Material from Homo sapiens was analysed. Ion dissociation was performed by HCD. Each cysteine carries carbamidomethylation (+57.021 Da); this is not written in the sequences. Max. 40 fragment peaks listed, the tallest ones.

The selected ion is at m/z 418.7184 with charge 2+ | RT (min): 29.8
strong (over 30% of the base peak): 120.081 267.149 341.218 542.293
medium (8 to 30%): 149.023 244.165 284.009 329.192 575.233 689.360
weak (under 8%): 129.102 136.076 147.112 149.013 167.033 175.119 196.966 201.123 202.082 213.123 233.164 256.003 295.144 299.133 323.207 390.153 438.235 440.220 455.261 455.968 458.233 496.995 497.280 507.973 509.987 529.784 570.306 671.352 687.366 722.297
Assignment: FFSNPPK (99%)
Precursor error: -0.7 ppm
Measured neutral mass: 835.422 Da
Order taken from the database: none
Ion assignments: 120.081 Imm-F, 129.102 y1-H2O, 147.112 y1, 202.082 internal SN, 244.165 y2, 267.149 a2, 295.144 b2, 299.133 internal SNP, 323.207 y3-H2O, 341.218 y3, 438.235 y4-NH3, 455.261 y4, 542.293 y5, 671.352 y6-H2O, 689.360 y6